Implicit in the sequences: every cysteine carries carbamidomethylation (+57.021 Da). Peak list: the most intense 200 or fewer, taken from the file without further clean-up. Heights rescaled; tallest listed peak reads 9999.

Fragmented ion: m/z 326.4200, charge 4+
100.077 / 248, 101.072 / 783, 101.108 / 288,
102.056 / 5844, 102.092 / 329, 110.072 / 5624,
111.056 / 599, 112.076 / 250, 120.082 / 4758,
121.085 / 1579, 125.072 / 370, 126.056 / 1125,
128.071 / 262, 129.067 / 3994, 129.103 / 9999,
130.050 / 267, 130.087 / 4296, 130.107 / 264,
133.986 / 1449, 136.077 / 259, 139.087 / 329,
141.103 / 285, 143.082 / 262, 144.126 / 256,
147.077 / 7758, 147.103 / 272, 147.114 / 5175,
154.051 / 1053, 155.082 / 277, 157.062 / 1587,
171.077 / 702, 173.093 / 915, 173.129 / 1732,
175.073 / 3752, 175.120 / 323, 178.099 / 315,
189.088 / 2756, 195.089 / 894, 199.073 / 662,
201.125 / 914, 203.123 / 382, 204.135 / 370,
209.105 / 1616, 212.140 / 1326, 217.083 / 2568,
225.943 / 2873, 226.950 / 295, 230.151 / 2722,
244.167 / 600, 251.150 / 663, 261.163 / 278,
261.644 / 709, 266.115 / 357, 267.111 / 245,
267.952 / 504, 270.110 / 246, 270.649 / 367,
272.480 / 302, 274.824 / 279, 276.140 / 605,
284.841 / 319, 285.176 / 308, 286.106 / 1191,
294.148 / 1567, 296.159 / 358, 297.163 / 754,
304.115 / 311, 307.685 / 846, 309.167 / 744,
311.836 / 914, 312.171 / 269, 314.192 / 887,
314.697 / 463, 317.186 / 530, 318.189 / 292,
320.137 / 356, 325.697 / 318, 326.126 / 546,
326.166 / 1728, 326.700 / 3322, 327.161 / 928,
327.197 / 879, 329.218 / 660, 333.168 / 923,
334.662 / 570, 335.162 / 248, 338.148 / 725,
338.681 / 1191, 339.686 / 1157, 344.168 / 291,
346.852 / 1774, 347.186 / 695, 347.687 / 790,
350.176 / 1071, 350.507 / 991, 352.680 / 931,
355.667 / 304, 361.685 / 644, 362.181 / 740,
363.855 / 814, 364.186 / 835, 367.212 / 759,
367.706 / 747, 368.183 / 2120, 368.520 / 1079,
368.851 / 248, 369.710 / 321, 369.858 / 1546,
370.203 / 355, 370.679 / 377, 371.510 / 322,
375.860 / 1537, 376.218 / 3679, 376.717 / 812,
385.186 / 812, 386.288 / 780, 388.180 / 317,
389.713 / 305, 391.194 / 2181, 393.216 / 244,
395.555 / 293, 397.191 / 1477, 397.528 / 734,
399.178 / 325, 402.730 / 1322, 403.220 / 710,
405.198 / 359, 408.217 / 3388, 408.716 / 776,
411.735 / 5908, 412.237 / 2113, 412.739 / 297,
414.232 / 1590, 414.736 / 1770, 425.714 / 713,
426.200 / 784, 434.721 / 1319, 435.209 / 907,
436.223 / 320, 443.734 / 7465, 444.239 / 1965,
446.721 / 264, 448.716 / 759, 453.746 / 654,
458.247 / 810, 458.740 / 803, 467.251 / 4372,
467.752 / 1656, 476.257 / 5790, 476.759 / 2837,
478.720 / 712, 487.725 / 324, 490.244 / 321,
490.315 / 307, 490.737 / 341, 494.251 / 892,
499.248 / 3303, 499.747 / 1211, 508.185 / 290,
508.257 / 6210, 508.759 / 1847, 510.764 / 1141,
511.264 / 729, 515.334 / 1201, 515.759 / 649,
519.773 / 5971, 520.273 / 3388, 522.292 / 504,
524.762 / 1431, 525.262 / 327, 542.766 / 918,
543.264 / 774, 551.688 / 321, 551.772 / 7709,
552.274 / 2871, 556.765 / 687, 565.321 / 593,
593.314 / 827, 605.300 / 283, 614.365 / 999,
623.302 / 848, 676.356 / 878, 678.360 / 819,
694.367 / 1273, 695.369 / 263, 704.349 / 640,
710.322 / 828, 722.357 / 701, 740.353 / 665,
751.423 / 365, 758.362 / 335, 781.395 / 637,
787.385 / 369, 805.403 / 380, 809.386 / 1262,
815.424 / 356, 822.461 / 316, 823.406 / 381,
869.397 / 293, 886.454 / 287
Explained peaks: [(147.114, "y1"), (294.148, "y2"), (393.216, "y3"), (678.360, "y5"), (815.424, "y6"), (408.217, "y6++"), (272.480, "y6+++"), (886.454, "y7"), (443.734, "y7++"), (296.159, "y7+++"), (508.257, "y8++"), (551.772, "y9++"), (368.183, "y9+++"), (397.191, "y10+++"), (201.125, "b2"), (781.395, "b7"), (391.194, "b7++"), (129.103, "y1-H2O"), (130.087, "y1-NH3"), (230.151, "y2-CH4SO"), (276.140, "y2-H2O"), (329.218, "y3-CH4SO"), (614.365, "y5-CH4SO"), (751.423, "y6-CH4SO"), (376.218, "y6-CH4SO++"), (822.461, "y7-CH4SO"), (411.735, "y7-CH4SO++"), (434.721, "y7-H2O++"), (476.257, "y8-CH4SO++"), (499.248, "y8-H2O++"), (519.773, "y9-CH4SO++"), (542.766, "y9-H2O++"), (446.721, "b8-H2O++"), (173.129, "a2"), (286.106, "internal SSE-H2O"), (304.115, "internal SSE"), (320.137, "internal EAH-H2O"), (338.148, "internal EAH"), (494.251, "internal EAHR"), (101.108, "imm(K)"), (102.056, "imm(E)"), (110.072, "imm(H)"), (130.107, "y1-H2O isotope"), (368.520, "y9+++ isotope"), (368.851, "y9+++ 2nd isotope"), (376.717, "y6-CH4SO++ isotope"), (397.528, "y10+++ isotope"), (408.716, "y6++ isotope"), (412.237, "y7-CH4SO++ isotope"), (412.739, "y7-CH4SO++ 2nd isotope"), (444.239, "y7++ isotope"), (476.759, "y8-CH4SO++ isotope"), (499.747, "y8-H2O++ isotope"), (508.759, "y8++ isotope"), (520.273, "y9-CH4SO++ isotope"), (543.264, "y9-H2O++ isotope"), (552.274, "y9++ isotope")]
Top hit: ISSEAHREVM[+15.9949]K (99%)
Modified residues: oxidation on M10; Molecular formula: C53H91N17O19S; Calculated monoisotopic mass: 1301.6398 Da; Intensity explained: 50%; Bond coverage: 10 of 10; Species: Homo sapiens; Neutral mass: 1301.651 Da

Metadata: Biological source: Homo sapiens. Experimental condition: method: Q Exactive, LC-MS/MS. Proteolysis: trypsin. Spectra were acquired by HCD fragmentation.